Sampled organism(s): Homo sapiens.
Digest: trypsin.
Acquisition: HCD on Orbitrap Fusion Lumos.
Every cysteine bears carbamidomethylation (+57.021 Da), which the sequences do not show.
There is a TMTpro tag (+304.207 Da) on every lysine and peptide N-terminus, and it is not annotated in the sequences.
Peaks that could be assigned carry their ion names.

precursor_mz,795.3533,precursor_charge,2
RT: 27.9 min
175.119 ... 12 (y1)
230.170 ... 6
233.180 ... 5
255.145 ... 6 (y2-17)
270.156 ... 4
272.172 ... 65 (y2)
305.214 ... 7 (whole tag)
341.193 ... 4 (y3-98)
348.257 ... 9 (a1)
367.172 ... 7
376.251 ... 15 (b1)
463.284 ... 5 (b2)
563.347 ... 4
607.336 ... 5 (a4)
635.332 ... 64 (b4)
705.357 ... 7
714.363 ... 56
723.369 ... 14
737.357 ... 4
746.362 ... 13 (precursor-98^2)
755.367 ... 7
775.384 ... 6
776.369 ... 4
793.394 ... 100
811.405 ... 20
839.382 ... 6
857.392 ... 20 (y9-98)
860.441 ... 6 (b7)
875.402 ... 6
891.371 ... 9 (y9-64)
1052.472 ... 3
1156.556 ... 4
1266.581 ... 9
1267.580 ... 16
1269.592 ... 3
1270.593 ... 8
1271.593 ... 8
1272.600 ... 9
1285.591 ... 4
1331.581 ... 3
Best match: ASGDPGASGM[Oxidation]S[Phospho]PR - very likely, 95%
Precursor mass error: +2.7 ppm
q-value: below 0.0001
Protein match: Putative RNA-binding protein 15B (RBM15B, Q8NDT2)
Observed mass: 1588.692 Da
Order not shown by the fragments: G3-D4, P5-A7, S8-S11